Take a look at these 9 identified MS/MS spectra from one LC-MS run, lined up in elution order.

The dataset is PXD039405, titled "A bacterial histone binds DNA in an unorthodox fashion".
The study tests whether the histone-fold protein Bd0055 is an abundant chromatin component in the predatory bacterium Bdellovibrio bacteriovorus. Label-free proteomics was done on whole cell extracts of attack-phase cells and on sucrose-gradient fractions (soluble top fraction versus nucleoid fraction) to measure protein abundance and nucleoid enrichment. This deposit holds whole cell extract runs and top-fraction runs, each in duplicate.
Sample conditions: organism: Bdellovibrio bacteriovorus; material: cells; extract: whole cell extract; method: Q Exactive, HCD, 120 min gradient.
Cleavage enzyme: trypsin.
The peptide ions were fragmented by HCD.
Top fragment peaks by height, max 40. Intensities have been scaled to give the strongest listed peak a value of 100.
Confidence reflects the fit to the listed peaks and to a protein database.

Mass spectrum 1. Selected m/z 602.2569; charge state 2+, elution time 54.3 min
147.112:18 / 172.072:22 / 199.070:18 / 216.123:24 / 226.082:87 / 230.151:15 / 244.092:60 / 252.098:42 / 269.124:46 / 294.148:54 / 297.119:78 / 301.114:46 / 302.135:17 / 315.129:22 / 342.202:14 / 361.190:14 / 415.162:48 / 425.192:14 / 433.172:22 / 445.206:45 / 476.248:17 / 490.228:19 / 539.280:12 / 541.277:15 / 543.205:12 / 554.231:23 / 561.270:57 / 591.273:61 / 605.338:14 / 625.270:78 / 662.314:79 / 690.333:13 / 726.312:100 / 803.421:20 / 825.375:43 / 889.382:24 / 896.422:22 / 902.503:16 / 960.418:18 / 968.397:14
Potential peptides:
1. ENAYTAEMM[+15.9949]K | 90%
2. ENAYTAEM[+15.9949]MK | 10%
Chemical formula: C49H78N12O19S2
Precursor mass error: +3.7 ppm
Share of listed intensity explained: 62%
Protein: PtrB protein (ptrB, Q6MII2)
Order not shown by the fragments: E1-N2
Peak identities (top candidate):
147.112,y1
226.082,b2-H2O
230.151,y2-CH4SO
244.092,b2
294.148,y2
297.119,b3-H2O
302.135,internal TAE
315.129,b3
361.190,y3-CH4SO
425.192,y3
433.172,internal TAEM
554.231,y4
561.270,y5-CH4SO
625.270,y5
662.314,y6-CH4SO
726.312,y6
825.375,y7-CH4SO
889.382,y7
896.422,y8-CH4SO
960.418,y8

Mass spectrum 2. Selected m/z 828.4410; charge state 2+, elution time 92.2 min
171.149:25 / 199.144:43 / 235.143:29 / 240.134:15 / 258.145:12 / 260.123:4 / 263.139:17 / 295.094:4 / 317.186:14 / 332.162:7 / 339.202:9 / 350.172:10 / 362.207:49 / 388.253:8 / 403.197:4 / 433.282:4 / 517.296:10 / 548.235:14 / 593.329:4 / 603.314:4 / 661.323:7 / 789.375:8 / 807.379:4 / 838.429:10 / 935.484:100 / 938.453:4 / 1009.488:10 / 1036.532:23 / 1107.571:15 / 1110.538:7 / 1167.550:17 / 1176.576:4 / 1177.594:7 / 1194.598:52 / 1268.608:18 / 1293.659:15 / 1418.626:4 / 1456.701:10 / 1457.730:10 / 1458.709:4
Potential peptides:
1. VVYVSATPGTYELQK isolated at M+1 | 99%
Chemical formula: C76H119N17O24
Share of listed intensity explained: 73%
Protein: UvrABC system protein B (uvrB, A0A150WD95)
Order not shown by the fragments: G9-Y11, L13-K15
Peak identities:
171.149,a2
199.144,b2
235.143,internal VY-CO
258.145,y2-NH3
260.123,internal SAT
263.139,internal VY
332.162,internal YVS-H2O
350.172,internal YVS
362.207,b3
388.253,y3
517.296,y4
548.235,internal PGTYE
838.429,y7
935.484,y8
1036.532,y9
1107.571,y10
1176.576,y11-H2O
1194.598,y11
1293.659,y12

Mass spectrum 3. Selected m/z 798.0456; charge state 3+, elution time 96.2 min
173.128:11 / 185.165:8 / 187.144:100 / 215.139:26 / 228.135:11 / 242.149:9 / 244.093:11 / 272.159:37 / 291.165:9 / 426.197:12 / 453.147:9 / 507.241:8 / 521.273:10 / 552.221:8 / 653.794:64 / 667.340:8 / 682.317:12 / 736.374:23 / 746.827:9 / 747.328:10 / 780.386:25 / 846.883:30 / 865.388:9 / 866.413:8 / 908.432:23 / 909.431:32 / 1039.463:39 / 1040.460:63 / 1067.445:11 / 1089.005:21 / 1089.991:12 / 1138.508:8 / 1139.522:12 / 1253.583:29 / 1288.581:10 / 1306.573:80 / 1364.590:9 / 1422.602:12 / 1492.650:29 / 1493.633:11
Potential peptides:
1. TLGAGDALSIADPAASDKDDTDSGK isolated at M+1 | 90%
Chemical formula: C97H159N27O43
Share of listed intensity explained: 55%
Protein: FecR protein domain-containing protein (Bd3392, Q6MHZ2)
Order not shown by the fragments: T1-L2, A4-L8, S9-I10, A11-D12, P13-A14, S16-D17, K18-D20, T21-D22, S23-K25
Peak identities:
187.144,a2
215.139,b2
242.149,internal LGA
244.093,internal AGD
272.159,b3
291.165,y3
507.241,y5
653.794,y13^2
746.827,y15^2
747.328,y15^2+i
846.883,y17^2
865.388,y8
1067.445,y10
1089.005,y23^2
1138.508,y11
1288.581,y13-H2O
1306.573,y13
1492.650,y15

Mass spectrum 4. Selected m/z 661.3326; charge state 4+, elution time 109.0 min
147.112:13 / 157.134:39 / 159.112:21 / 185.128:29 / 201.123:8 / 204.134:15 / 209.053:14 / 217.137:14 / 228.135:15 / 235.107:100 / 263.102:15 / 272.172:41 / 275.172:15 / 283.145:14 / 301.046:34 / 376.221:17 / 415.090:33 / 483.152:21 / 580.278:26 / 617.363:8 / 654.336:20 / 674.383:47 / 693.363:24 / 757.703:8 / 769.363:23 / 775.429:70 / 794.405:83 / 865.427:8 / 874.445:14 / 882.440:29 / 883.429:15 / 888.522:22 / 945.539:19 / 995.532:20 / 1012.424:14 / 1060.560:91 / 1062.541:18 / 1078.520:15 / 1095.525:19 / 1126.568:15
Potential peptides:
1. LASVTYIDHSVGDGVMLLDHQQNK isolated at M+2 | 90%
Chemical formula: C114H182N32O38S
Share of listed intensity explained: 20%
Protein: Hemagglutinin (B9G79_17280, A0A1Z3NCJ6)
Order not shown by the fragments: L1-A2, S3-V15, Q21-N23
Peak identities:
147.112,y1
157.134,a2
185.128,b2
654.336,y5
769.363,y6
865.427,y7-NH3
882.440,y7
995.532,y8
1062.541,b20^2
1126.568,y9

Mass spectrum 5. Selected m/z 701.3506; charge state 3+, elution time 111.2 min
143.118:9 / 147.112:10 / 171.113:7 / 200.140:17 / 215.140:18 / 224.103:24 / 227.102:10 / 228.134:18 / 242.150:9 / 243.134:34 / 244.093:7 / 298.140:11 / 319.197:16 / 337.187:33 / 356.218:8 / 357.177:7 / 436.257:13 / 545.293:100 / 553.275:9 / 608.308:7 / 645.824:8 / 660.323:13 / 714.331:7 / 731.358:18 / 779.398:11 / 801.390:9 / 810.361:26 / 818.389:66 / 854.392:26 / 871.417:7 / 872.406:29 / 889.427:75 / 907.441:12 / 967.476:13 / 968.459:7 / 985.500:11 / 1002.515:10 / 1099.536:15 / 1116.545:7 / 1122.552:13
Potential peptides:
1. IEIQDDGTINIASADPEATK isolated at M+1 | 99%
Chemical formula: C88H145N23O36
Share of listed intensity explained: 76%
Protein: Polyribonucleotide nucleotidyltransferase (pnp, Q6MMS2)
Order not shown by the fragments: I1-E2, Q4-D6, G7-T8, P16-E17, A18-T19
Peak identities:
147.112,y1
200.140,internal IN-CO
215.140,a2
227.102,internal PE
228.134,internal IN
242.150,internal IQ
243.134,b2
244.093,internal QD
298.140,internal PEA
319.197,y3
356.218,b3
357.177,y7-H2O^2
545.293,y5
660.323,y6
714.331,b6
731.358,y7
818.389,y8
854.392,b8-H2O
871.417,y9-H2O
872.406,b8
889.427,y9
967.476,b9-H2O
968.459,b9-NH3
985.500,b9
1002.515,y10
1099.536,b10
1116.545,y11

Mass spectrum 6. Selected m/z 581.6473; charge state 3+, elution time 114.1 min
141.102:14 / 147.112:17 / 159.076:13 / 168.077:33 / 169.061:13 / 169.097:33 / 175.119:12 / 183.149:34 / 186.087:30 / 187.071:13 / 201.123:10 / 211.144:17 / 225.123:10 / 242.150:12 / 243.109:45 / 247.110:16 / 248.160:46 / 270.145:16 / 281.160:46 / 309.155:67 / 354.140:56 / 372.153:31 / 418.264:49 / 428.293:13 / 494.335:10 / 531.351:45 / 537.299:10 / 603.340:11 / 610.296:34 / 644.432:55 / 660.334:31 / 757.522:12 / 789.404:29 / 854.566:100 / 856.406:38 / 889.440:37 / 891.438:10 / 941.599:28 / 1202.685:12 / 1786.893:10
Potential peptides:
1. EGGQPATC[+57.0215]SPLLLGITK isolated at M+1 | 99%
Chemical formula: C75H128N20O25S
Share of listed intensity explained: 62%
Protein: DNA-directed RNA polymerase subunit beta' (rpoC, Q6MJ10)
Order not shown by the fragments: E1-G2, G3-Q4, P5-A6, T7-C8, G14-I15
Peak identities:
141.102,internal PA-CO
147.112,y1
159.076,a2
169.061,b2-H2O
169.097,internal PA
183.149,internal PL-CO
186.087,internal GQ
187.071,b2
201.123,y4-NH3^2
211.144,internal PL
243.109,internal GGQ
248.160,y2
270.145,internal PAT
354.140,b4-H2O
372.153,b4
418.264,y4
494.335,internal PLLLG
531.351,y5
644.432,y6
757.522,y7
854.566,y8
941.599,y9
1202.685,y11

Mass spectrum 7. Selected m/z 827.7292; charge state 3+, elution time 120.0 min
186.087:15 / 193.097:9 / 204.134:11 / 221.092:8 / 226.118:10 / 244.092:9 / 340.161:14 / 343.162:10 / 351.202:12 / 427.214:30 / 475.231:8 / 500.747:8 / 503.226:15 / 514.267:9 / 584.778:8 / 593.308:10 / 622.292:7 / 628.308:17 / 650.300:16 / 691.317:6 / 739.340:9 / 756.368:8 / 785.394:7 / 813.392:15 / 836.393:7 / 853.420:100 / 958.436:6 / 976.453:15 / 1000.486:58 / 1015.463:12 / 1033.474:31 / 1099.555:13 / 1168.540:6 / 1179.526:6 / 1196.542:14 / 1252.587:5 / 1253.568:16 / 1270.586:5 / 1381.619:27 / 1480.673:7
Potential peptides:
1. ENVIHGYYGYGQVFPQNYFGK isolated at M+1 | 99%
Chemical formula: C118H158N28O32
Share of listed intensity explained: 92%
Protein: Lipoprotein ABC transporter permease (B9G79_03545, A0A1Z3N5F9)
Order not shown by the fragments: E1-N2, I4-H5, G6-Y7, G20-K21
Peak identities:
186.087,internal GQ
193.097,internal GY-CO
204.134,y2
221.092,internal GY
226.118,internal PQ
244.092,b2
340.161,internal PQN
343.162,b3
351.202,y3
427.214,y7^2
500.747,y8^2
503.226,internal PQNY
514.267,y4
593.308,b5
628.308,y5
691.317,b12^2
739.340,y6-NH3
756.368,y6
785.394,a7
813.392,b7
836.393,y7-NH3
853.420,y7
958.436,b8-H2O
976.453,b8
1000.486,y8
1015.463,b9-H2O
1033.474,b9
1099.555,y9
1168.540,a10
1179.526,b10-NH3
1196.542,b10
1253.568,b11
1381.619,b12
1480.673,b13

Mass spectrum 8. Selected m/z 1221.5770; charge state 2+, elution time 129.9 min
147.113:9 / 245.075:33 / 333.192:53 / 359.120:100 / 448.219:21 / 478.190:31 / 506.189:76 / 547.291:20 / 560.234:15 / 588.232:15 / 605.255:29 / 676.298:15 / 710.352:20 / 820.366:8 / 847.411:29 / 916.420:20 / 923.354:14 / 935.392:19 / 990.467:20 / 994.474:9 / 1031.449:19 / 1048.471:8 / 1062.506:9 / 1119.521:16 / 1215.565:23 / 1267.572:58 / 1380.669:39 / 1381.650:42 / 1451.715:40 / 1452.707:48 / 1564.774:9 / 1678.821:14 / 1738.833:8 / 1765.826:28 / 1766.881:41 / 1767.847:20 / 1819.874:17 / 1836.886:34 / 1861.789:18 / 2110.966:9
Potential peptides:
1. DENFVASNLALGSEFHYVDWK isolated at M+1 | 99%
Chemical formula: C112H157N27O35
Share of listed intensity explained: 73%
Protein: Transporter (B9G79_10295, A0A1Z3N8Y2)
Order not shown by the fragments: D1-E2, G12-E14
Peak identities:
147.113,y1
245.075,b2
333.192,y2
359.120,b3
448.219,y3
478.190,a4
506.189,b4
547.291,y4
588.232,b5-NH3
605.255,b5
676.298,b6
710.352,y5
847.411,y6
990.467,b9
994.474,y7
1267.572,y10
1380.669,y11
1451.715,y12
1452.707,y12+i
1564.774,y13
1678.821,y14
1765.826,y15
1819.874,y16-NH3
1836.886,y16

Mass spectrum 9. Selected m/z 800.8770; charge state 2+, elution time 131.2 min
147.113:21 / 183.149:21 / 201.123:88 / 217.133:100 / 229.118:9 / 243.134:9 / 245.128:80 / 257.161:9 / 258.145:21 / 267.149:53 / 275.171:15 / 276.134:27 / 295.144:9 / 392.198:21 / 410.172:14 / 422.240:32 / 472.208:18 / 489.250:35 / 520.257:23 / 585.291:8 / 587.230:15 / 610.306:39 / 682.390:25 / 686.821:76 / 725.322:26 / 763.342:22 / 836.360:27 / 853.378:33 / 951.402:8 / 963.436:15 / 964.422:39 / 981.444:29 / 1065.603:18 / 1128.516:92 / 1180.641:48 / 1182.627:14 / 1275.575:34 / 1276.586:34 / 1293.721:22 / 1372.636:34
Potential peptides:
1. DIPFFQQN[+0.9840]GMFQK | 99%
Chemical formula: C74H105N17O21S
Precursor mass error: +0.2 ppm
Share of listed intensity explained: 79%
Protein: Uncharacterized protein (Bd2456, Q6MKE2)
Order not shown by the fragments: D1-I2, G9-M10
Peak identities:
147.113,y1
201.123,a2
217.133,internal PF-CO
229.118,b2
245.128,internal PF
257.161,y2-H2O
258.145,y2-NH3
267.149,internal FF-CO
275.171,y2
276.134,internal FQ
295.144,internal FF
392.198,internal PFF
422.240,y3
520.257,internal PFFQ
610.306,y5
686.821,y11^2
725.322,y6
763.342,internal PFFQQN[+0.9840]
836.360,y7-NH3
853.378,y7
964.422,y8-NH3
981.444,y8
1128.516,y9
1275.575,y10
1276.586,y10+i
1372.636,y11